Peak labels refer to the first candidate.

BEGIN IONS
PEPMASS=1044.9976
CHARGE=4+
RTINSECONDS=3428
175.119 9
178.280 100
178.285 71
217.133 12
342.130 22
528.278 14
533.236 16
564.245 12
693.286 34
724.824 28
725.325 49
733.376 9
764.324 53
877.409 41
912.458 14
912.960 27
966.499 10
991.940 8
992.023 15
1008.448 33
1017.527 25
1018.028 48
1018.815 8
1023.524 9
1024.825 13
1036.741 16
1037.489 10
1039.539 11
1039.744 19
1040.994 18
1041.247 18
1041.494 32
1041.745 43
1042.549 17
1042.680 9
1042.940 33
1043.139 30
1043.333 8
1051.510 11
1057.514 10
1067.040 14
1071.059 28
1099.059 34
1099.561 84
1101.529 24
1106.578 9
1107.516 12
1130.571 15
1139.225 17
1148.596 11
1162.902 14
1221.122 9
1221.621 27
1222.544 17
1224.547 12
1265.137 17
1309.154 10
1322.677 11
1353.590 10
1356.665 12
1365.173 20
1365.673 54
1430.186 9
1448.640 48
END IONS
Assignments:
  175.119 y1
  342.130 int(PED)
  528.278 b5
  533.236 int(PFSSN)
  564.245 y4
  693.286 y5
  724.824 y12^2
  725.325 y12^2 iso1
  764.324 y6
  877.409 y7
  912.458 b17^2
  912.960 b17^2 iso1
  1008.448 y8
  1017.527 b19^2
  1018.028 b19^2 iso1
  1099.059 b20^2
  1099.561 b20^2 iso1
  1107.516 y9
  1221.122 b22^2
  1222.544 y10
  1356.665 b25-NH3^2
  1365.173 b25^2
  1365.673 b25^2 iso1
  1448.640 y12
Leading candidate: GKDINPEFQIGAMVSHVPIYPFSSNPEDVMLAEEEMR
Assignment confidence: 0.90
Runners-up: none
PTMs: none; Error: -0.7 ppm; Matched intensity: 48%; Bond coverage: 14 of 36; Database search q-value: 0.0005; Protein: Aryl-phospho-beta-D-glucosidase BglA (bglA, P42973); Residues: 225-261; Taxon: Bacillus subtilis; Observed mass: 4175.961 Da; Order taken from the database: G1-N5, P6-V17, P18-I19, P21-F22, S23-N25, P26-E27, E34-M36

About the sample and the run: Sample organism: Bacillus subtilis subsp. subtilis str. 168. Sample details: strain: 168; material: cells, soluble proteome; treatment: in-cell crosslinking with DSSO; extract: crosslinked peptides enriched by cation exchange and size exclusion chromatography. Proteins were subjected to digestion with trypsin. Acquisition instrument: Orbitrap Fusion Lumos.